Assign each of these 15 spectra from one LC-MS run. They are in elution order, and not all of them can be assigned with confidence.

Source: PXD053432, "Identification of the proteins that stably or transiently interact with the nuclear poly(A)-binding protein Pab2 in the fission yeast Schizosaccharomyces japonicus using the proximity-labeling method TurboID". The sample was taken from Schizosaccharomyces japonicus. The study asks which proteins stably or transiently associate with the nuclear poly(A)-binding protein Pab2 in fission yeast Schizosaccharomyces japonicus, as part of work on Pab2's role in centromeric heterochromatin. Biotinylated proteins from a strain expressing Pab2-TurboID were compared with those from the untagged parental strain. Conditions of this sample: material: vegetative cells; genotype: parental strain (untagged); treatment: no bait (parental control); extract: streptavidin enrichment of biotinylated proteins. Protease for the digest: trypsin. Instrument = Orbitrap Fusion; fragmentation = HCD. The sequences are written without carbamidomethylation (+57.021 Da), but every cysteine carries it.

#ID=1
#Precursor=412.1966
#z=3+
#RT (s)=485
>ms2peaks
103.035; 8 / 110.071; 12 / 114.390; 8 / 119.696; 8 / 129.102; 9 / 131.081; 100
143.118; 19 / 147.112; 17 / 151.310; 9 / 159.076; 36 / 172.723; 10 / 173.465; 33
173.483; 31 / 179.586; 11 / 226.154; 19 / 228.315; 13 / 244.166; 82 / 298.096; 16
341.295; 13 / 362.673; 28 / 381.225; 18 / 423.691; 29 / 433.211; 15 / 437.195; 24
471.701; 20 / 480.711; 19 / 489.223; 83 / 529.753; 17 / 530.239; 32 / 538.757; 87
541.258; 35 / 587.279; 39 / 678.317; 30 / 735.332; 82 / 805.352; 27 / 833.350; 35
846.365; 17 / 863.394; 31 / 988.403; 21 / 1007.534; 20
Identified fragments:
ion	m/z
y(1)	147.112
y(2)	244.166
y(3)	381.225
y(4)	541.258
y(5)	678.317
y(6)	735.332
y(7)	863.394
y(8)^2	489.223
y(9)^2	538.757
b(2)	159.076
y(1)-H2O	129.102
y(2)-H2O	226.154
y(7)-NH3	846.365
y(7)-NH3^2	423.691
y(8)-NH3^2	480.711
y(9)-NH3^2	530.239
a(2)	131.081
internal-HC	298.096
immonium H	110.071
First choice: SAVNQGHCHPK
Chance of being right: 99%
Not ruled out: none found

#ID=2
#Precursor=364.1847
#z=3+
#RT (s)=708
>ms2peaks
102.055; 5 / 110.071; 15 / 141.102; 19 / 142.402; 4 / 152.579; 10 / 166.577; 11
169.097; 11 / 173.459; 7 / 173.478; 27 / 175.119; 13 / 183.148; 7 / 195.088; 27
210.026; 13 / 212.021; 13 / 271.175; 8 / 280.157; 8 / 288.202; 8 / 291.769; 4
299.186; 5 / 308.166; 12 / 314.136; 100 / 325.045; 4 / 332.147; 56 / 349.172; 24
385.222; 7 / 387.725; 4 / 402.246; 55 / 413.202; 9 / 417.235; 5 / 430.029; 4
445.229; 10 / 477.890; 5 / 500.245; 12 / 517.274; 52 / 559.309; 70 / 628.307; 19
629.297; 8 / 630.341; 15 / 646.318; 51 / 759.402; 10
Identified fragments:
ion	m/z
y(1)	175.119
y(2)	288.202
y(3)	402.246
y(4)	517.274
y(5)	646.318
y(6)	759.402
b(2)	195.088
b(3)	332.147
b(3)^2	166.577
b(4)	445.229
y(2)-NH3	271.175
y(3)-NH3	385.222
y(4)-NH3	500.245
y(5)-H2O	628.307
b(3)-H2O	314.136
a(4)	417.235
immonium E	102.055
immonium H	110.071
First choice: HGHIEN[Deamidated]NLR
Chance of being right: 98%
Not ruled out: none found

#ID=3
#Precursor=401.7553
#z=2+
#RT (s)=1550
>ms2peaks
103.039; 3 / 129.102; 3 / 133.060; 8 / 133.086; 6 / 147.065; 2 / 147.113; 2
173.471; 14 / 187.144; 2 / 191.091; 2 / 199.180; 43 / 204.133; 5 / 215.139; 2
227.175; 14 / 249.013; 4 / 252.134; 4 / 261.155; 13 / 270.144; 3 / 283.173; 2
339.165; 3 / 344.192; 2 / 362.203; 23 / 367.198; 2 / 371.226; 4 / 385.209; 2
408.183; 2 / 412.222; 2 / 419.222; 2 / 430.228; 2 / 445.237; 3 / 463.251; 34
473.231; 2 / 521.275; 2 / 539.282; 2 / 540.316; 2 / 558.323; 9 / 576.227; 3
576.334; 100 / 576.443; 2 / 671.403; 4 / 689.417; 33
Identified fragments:
ion	m/z
y(1)	147.113
y(2)	204.133
y(3)	261.155
y(4)	362.203
y(5)	463.251
y(6)	576.334
y(7)	689.417
b(2)	227.175
y(1)-H2O	129.102
y(4)-H2O	344.192
y(5)-H2O	445.237
y(6)-H2O	558.323
y(7)-H2O	671.403
a(2)	199.180
internal-LT-CO	187.144
internal-LT	215.139
First choice: LLLTTGGK
Chance of being right: 99%
Not ruled out: none found

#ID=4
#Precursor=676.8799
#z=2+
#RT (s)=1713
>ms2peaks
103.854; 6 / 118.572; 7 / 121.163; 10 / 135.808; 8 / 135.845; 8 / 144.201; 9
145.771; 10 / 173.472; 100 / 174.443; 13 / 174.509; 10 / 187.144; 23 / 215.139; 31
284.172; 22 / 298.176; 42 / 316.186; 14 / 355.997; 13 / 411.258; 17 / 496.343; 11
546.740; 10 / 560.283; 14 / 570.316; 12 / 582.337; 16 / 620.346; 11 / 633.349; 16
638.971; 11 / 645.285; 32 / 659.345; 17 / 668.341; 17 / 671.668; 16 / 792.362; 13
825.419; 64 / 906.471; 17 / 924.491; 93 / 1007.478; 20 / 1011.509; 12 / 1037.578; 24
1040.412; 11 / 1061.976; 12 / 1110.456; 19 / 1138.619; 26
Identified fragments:
ion	m/z
y(2)	284.172
y(5)	582.337
y(7)	825.419
y(8)	924.491
y(9)	1037.578
y(10)	1138.619
y(11)^2	620.346
b(2)	215.139
b(3)	316.186
y(8)-H2O	906.471
b(3)-H2O	298.176
b(4)-H2O	411.258
a(2)	187.144
First choice: LTTIVNEANIHK
Chance of being right: 99%
Not ruled out: none found

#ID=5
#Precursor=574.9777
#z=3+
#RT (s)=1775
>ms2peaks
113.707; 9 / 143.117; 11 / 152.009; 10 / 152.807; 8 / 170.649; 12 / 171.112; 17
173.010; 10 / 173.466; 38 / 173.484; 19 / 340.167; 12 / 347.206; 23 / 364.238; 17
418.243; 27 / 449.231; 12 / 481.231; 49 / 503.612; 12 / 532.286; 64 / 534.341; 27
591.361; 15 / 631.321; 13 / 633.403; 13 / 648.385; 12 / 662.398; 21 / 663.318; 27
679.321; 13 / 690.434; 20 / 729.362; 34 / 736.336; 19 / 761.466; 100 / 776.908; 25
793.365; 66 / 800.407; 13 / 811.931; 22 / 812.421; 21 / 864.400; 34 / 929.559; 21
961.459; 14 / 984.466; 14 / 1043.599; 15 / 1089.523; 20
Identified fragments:
ion	m/z
y(3)	347.206
y(4)	418.243
y(5)	532.286
y(6)	679.321
y(6)^2	340.167
y(7)	736.336
y(8)	793.365
y(9)	864.400
y(10)	961.459
y(10)^2	481.231
y(12)	1089.523
y(14)^2	663.318
y(17)^2	811.931
b(2)	171.112
b(5)	534.341
b(6)	633.403
b(7)	690.434
b(8)	761.466
b(10)	929.559
b(12)	1043.599
y(8)-CH4SO	729.362
y(9)-CH4SO	800.407
y(10)-CH4SO^2	449.231
y(14)-CH4SO^2	631.321
a(2)	143.117
internal-IIH	364.238
First choice: VAIIHVGAPAGGM[Oxidation]NAATR selected as M+1
Chance of being right: 99%
Not ruled out: none found

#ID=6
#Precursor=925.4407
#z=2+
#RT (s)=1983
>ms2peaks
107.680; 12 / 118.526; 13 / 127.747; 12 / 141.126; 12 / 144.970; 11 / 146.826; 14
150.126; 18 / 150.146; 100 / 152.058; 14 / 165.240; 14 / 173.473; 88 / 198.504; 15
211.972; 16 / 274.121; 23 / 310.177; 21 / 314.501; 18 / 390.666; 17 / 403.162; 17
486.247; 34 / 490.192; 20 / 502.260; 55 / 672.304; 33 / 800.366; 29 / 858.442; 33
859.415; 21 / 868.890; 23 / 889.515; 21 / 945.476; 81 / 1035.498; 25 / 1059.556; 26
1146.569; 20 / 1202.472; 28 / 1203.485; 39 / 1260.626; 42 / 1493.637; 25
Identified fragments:
ion	m/z
y(4)	486.247
y(8)	858.442
y(9)	945.476
y(12)	1260.626
b(2)	274.121
b(3)	403.162
b(4)	490.192
First choice: ICESVDSISSTAISHSR selected as M+1
Chance of being right: 90%
Not ruled out: none found

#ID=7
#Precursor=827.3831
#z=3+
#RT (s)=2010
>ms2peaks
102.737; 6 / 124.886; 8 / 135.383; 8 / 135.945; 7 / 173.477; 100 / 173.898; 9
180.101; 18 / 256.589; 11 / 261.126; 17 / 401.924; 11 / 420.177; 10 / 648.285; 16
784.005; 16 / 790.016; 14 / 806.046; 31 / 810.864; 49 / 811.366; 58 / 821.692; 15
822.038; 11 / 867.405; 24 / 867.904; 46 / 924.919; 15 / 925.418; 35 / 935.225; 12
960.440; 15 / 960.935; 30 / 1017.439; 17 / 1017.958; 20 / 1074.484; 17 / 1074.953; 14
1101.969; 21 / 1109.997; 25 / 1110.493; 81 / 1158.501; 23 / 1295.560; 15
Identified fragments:
ion	m/z
y(9)	1158.501
y(10)	1295.560
y(10)^2	648.285
y(13)^2	810.864
y(14)^2	867.405
y(15)^2	924.919
y(16)^2	960.440
y(18)^2	1074.484
y(19)^2	1109.997
b(2)	261.126
y(13)^2 isotope	811.366
y(14)^2 isotope	867.904
y(15)^2 isotope	925.418
y(16)^2 isotope	960.935
y(19)^2 isotope	1110.493
First choice: IM[Oxidation]ANNADLPIDHPDVQDEYHR selected as M+1
Chance of being right: 90%
Not ruled out: none found

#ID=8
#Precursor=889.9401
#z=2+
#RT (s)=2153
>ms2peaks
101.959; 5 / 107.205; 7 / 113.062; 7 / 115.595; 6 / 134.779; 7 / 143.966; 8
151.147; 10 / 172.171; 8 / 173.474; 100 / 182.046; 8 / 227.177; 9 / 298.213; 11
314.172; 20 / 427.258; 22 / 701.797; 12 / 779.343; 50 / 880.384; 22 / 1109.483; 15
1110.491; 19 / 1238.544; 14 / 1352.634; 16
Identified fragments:
ion	m/z
y(6)	779.343
y(7)	880.384
y(9)	1109.483
y(10)	1238.544
b(2)	227.177
b(3)	298.213
b(4)	427.258
internal-IAE	314.172
y(9) isotope	1110.491
First choice: IIAELETQTPVCM[Oxidation]EK selected as M+1
Chance of being right: 99%
Not ruled out: none found

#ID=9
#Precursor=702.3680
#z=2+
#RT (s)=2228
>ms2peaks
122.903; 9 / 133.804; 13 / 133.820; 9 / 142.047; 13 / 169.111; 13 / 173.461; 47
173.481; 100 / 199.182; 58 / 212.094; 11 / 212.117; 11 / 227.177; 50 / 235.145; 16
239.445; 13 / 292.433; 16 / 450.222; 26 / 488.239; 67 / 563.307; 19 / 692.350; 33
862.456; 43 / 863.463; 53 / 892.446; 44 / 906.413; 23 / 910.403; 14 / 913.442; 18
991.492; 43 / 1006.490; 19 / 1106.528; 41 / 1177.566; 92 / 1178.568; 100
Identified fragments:
ion	m/z
y(4)	450.222
y(5)	563.307
y(6)	692.350
y(8)	862.456
y(9)	991.492
y(10)	1106.528
y(11)	1177.566
b(2)	227.177
a(2)	199.182
y(11) isotope	1178.568
First choice: ILADEGIEITSDK
Chance of being right: 99%
Not ruled out: none found

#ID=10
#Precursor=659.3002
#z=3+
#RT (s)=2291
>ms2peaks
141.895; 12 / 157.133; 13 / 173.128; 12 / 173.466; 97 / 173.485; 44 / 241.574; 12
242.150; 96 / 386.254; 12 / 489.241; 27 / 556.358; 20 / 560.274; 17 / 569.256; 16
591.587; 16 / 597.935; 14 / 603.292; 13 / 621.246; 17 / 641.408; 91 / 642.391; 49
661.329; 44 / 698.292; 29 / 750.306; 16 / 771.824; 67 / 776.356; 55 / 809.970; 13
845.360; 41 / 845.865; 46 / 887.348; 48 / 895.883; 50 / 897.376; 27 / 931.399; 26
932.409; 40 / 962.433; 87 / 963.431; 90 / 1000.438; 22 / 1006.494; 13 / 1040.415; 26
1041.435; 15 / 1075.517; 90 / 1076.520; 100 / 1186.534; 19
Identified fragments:
ion	m/z
y(5)	621.246
y(7)	887.348
y(8)	1000.438
y(9)^2	569.256
y(11)^2	698.292
y(12)^2	771.824
y(13)^2	845.360
y(14)^2	895.883
y(15)^2	931.399
a(2)	157.133
y(13)^2 isotope	845.865
First choice: LATFFEEHLHEDDESR selected as M+1
Chance of being right: 99%
Not ruled out: none found

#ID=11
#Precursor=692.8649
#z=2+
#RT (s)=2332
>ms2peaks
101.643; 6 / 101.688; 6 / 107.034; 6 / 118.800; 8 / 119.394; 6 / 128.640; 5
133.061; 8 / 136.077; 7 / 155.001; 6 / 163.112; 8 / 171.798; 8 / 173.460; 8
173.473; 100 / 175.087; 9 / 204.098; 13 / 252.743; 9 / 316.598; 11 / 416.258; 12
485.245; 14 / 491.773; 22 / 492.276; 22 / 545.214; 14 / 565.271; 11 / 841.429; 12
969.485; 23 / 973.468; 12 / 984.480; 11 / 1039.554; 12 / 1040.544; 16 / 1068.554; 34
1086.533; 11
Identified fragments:
ion	m/z
y(1)	133.061
y(2)	204.098
y(4)	416.258
b(7)	841.429
b(8)	969.485
b(8)^2	485.245
b(9)	1068.554
immonium Y	136.077
First choice: YLNEHAIQVIAN
Chance of being right: 85%
Not ruled out: none of these (prob. 15%)

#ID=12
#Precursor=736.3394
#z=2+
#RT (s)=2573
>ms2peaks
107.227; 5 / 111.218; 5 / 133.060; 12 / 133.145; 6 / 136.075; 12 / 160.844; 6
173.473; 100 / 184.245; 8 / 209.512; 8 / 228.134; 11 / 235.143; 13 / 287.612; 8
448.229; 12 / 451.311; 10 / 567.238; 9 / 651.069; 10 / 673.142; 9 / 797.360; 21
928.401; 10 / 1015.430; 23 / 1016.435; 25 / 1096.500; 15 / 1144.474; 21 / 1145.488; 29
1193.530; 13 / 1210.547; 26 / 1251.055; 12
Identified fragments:
ion	m/z
y(4)	448.229
y(7)	797.360
y(8)	928.401
y(9)	1015.430
y(10)	1144.474
b(3)	228.134
immonium Y	136.075
y(9) isotope	1016.435
First choice: VGAVESMYADMAAR selected as M+1
Chance of being right: 90%
Not ruled out: none found

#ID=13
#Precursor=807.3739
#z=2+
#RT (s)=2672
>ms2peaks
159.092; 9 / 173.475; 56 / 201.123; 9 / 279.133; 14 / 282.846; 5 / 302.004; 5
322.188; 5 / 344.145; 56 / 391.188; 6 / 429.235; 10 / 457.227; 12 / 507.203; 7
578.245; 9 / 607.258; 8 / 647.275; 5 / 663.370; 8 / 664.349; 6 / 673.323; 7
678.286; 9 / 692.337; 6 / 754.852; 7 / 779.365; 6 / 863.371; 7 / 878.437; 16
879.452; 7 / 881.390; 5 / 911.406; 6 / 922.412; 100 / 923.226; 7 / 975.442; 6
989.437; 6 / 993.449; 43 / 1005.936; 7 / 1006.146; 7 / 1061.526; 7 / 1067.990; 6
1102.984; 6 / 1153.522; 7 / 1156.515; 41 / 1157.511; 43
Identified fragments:
ion	m/z
y(5)	607.258
y(6)	678.286
y(8)	922.412
y(9)	993.449
y(10)	1156.515
b(3)	344.145
b(4)	457.227
y(9)-H2O	975.442
b(6)-H2O	673.323
a(2)	201.123
a(4)	429.235
internal-DDIY	507.203
y(10) isotope	1157.511
First choice: LDDIYAPFASEDEK selected as M+1
Chance of being right: 99%
Not ruled out: none found

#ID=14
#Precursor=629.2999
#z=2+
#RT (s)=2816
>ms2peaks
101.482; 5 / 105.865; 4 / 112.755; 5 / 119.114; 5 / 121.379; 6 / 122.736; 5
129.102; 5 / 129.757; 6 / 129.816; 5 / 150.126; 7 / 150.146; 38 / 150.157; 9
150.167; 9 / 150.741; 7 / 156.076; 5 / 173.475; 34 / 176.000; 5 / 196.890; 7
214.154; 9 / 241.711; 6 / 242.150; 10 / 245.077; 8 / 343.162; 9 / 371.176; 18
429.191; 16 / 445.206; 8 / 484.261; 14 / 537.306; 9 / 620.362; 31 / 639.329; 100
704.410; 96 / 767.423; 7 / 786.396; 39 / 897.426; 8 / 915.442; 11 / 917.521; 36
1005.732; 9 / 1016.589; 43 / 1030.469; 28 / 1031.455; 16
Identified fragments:
ion	m/z
y(1)	156.076
y(3)	429.191
y(5)	639.329
y(6)	786.396
y(7)	915.442
y(8)	1030.469
b(4)	343.162
y(7)-H2O	897.426
internal-PLC	371.176
internal-PLCI	484.261
First choice: AGVDEFPLCIH
Chance of being right: 99%
Not ruled out: none found

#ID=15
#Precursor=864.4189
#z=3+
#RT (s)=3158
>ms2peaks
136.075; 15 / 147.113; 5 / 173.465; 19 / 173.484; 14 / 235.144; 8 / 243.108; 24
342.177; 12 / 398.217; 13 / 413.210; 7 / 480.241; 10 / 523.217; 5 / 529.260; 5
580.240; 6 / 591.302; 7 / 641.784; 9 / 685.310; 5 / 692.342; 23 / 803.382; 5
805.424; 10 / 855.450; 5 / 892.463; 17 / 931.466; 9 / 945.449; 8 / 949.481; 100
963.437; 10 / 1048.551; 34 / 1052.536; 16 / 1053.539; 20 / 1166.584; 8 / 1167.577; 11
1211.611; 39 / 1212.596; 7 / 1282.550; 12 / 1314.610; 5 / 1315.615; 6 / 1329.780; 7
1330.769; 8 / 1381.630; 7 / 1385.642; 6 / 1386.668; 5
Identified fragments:
ion	m/z
y(1)	147.113
b(5)	529.260
b(9)	963.437
b(12)	1282.550
b(13)	1381.630
b(7)-H2O	685.310
immonium Y	136.075
First choice: TAINESSPYFDGVYVGSLTEPDVK selected as M+3
Chance of being right: 60%
Not ruled out: none of these (prob. 40%)